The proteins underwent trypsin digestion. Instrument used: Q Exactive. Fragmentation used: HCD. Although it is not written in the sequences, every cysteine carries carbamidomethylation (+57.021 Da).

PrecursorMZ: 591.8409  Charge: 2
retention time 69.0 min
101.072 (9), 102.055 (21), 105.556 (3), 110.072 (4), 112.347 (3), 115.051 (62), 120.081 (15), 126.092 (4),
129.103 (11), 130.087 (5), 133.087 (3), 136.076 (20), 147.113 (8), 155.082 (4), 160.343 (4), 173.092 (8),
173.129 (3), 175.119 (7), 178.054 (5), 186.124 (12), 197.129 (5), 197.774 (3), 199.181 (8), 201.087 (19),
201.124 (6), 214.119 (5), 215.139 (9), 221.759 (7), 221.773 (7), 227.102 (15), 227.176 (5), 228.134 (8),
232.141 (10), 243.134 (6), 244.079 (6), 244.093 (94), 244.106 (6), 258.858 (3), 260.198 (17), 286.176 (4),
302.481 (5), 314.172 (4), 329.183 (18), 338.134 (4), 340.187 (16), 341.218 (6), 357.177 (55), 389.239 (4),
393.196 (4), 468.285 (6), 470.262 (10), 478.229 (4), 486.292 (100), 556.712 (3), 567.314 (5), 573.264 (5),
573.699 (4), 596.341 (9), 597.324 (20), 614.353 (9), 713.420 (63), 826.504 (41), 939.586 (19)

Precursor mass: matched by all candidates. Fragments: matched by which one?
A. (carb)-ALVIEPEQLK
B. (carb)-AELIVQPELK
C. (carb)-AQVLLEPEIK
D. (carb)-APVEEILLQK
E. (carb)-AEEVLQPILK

The answer is (carb)-AELIVQPELK, option B. Ion matches (b and y): 5 for A, 12 for B, 5 for C, 3 for D and 5 for E.

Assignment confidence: fairly confident
Annotated peaks: 147.113 -> y1 +K, 260.198 -> y2 +L, 389.239 -> y3 +E, 486.292 -> y4 +P, 614.353 -> y5 +Q, 713.420 -> y6 +V, 826.504 -> y7 +I, 939.586 -> y8 +L, 115.051 -> b1 +(carb)-A, 244.093 -> b2 +E, 357.177 -> b3 +L, 470.262 -> b4 +I, 129.103 -> y1-H2O, 130.087 -> y1-NH3, 468.285 -> y4-H2O, 596.341 -> y5-H2O, 597.324 -> y5-NH3, 329.183 -> a3, 199.181 -> internal LI-CO, 215.139 -> internal EL-CO, 227.102 -> internal PE, 227.176 -> internal LI, 228.134 -> internal VQ, 243.134 -> internal EL, 340.187 -> internal PEL, 341.218 -> internal IVQ, 101.072 -> imm(Q), 102.055 -> imm(E)